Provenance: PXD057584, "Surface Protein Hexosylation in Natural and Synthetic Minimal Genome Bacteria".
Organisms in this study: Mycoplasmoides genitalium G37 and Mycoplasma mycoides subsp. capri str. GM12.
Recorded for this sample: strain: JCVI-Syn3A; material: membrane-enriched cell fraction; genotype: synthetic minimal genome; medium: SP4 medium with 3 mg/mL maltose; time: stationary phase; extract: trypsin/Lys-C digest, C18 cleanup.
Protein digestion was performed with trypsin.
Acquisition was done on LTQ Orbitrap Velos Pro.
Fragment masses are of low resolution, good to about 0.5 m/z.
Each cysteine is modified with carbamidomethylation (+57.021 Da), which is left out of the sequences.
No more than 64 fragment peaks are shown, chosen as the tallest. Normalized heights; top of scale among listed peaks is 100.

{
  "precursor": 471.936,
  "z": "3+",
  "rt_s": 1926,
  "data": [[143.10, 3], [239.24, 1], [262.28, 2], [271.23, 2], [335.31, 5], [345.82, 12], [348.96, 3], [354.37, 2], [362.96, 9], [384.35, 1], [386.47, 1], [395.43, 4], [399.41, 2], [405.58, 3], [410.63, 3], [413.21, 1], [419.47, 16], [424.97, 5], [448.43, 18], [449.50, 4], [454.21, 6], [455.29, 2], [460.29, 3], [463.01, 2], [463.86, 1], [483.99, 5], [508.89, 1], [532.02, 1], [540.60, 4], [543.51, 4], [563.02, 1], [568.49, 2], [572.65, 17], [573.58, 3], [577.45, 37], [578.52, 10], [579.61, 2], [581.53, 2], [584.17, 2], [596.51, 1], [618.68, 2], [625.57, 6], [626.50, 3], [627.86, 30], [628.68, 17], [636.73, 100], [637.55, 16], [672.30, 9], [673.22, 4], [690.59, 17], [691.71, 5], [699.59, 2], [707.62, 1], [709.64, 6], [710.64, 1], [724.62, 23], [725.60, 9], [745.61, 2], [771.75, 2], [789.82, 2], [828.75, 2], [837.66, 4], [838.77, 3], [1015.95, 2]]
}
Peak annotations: y11^2 636.73, y5 577.45, y11-H2O^2 or y11-NH3^2 627.86, b7 724.62, y4 448.43, y10^2 572.65, y6 690.59, b8^2 419.47, y6^2 345.82, y5 isotope 578.52, b7^2 362.96, y12^2 672.30, b7 isotope 725.60, y6 isotope 691.71, y3 335.31, b9^2 483.99, y7^2 395.43, y4 isotope 449.50, b8 837.66, b10^2 540.60, b2 143.10, b8 isotope 838.77, b4 399.41
Rank 1: AAQKPEVLEISTK
Estimated confidence: confident
Competing matches: none found
Modified residues: none
Chemical formula: C62H108N16O21
Calculated monoisotopic mass: 1412.7875 Da
Share of listed intensity explained: 73%
Bond coverage: 9 of 12
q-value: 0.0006
Precursor neutral mass: 1412.786 Da
Termini: one end was not made by the enzyme